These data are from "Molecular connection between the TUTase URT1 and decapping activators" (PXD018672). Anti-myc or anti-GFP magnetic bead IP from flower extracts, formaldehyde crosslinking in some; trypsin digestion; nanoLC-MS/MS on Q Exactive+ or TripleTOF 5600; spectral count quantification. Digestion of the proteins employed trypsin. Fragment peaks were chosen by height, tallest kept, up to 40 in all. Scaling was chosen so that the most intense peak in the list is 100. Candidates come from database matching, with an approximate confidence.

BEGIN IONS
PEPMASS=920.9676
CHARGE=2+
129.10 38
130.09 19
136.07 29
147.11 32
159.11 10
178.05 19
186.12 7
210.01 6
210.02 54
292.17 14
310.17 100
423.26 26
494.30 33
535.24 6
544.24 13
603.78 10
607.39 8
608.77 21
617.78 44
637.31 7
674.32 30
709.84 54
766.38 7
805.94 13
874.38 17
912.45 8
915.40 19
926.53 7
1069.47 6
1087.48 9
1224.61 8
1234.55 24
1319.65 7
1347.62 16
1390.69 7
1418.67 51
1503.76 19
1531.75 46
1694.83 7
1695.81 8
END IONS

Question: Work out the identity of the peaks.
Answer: y1 at 147.11, y2 at 310.17, y3 at 423.26, y4 at 494.30, y5 at 607.39, y8 at 926.53, y13^2 at 805.94, b5 at 637.31, b7 at 915.40, b9 at 1087.48, b9^2 at 544.24, b10 at 1234.55, b10^2 at 617.78, b11 at 1347.62, b11^2 at 674.32, b12 at 1418.67, b12^2 at 709.84, b13 at 1531.75, b13^2 at 766.38, b14 at 1694.83, y1-18 at 129.10, y1-17 at 130.09, y2-18 at 292.17, b9-18 at 1069.47, b9-18^2 at 535.24, b10-18^2 at 608.77, a13 at 1503.76, precursor-17^2 at 912.45, Y immonium at 136.07

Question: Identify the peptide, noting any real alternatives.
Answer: N(deam)DIHRYDATFIAIYK
Confidence in the match: 0.98

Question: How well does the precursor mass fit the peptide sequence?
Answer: Theoretical m/z = 920.9651, thus error = +2.8 ppm.